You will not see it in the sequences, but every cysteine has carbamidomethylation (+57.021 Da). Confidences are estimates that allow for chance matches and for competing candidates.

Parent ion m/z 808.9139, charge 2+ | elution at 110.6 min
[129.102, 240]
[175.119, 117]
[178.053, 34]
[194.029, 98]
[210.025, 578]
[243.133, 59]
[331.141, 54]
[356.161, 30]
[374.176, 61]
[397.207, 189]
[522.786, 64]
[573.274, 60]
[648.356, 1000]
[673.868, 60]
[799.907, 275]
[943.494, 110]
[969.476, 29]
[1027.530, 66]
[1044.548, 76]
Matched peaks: 175.119 -> y1, 648.356 -> y5, 1044.548 -> y9, 522.786 -> y9^2, 243.133 -> b2, 374.176 -> b3, 573.274 -> b5, 969.476 -> b9, 1027.530 -> y9-NH3, 356.161 -> b3-H2O, 799.907 -> precursor-H2O^2, 397.207 -> int. PALD
Likeliest peptide: EIMAQPALDPYRGR [highly likely, 90%]
PTMs: none
Theoretical neutral mass: 1615.8141 Da
Backbone bonds with an ion: 5 of 13
Protein match: Oxygen-dependent choline dehydrogenase (betA, Q88CW6)
Protein positions: 435-448

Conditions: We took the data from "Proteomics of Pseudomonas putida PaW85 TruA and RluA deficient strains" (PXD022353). Sample from Pseudomonas putida KT2440. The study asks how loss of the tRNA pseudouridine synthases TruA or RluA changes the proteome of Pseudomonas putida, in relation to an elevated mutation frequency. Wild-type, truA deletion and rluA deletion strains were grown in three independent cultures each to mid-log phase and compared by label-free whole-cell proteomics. Recorded for this sample: strain: PaW85 (KT2440 isogenic); material: whole cells; genotype: truA deletion; medium: M9 glucose + casamino acids; time: mid-log phase. Digest: trypsin. These spectra were measured on LTQ Orbitrap XL.